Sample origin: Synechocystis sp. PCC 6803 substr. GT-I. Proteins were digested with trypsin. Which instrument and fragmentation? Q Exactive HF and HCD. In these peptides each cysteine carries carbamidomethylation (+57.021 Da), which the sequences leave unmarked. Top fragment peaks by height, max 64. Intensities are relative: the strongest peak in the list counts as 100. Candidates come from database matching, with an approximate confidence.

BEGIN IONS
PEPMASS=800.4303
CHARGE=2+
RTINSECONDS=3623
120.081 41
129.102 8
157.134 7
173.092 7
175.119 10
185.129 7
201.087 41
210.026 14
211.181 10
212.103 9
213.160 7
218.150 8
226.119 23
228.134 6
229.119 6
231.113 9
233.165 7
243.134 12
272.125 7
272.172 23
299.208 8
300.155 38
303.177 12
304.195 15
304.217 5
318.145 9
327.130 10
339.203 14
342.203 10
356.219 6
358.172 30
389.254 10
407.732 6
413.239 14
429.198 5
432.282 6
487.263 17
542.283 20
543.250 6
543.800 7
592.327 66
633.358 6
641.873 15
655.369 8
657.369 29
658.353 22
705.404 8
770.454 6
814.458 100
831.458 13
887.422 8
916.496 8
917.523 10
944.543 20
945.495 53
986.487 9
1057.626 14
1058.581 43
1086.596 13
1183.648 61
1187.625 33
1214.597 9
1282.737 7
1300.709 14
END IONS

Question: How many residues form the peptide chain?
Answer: 14 residues.

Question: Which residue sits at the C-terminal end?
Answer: Arginine [R].

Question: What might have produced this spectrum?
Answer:
* AEVLEIMPQGFLPR	99%

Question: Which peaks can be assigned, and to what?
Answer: {"y1": 175.119, "y2": 272.172, "y7": 814.458, "y7++": 407.732, "y8": 945.495, "y9": 1058.581, "y10": 1187.625, "y11": 1300.709, "b2": 201.087, "b3": 300.155, "b4": 413.239, "b5": 542.283, "b6": 655.369, "a2": 173.092, "internal VL": 213.160, "internal PQ": 226.119, "internal EV": 229.119, "internal LE": 243.134, "internal EVL": 342.203, "internal LEI": 356.219, "internal LEIM": 487.263, "imm. F": 120.081}

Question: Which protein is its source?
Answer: Sll1381 protein (sll1381, P74161), residues 46 to 59.

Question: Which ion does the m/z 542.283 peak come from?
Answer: The ion observed at m/z 542.283 is b5. It represents the first 5 residues (AEVLE), charge 1+.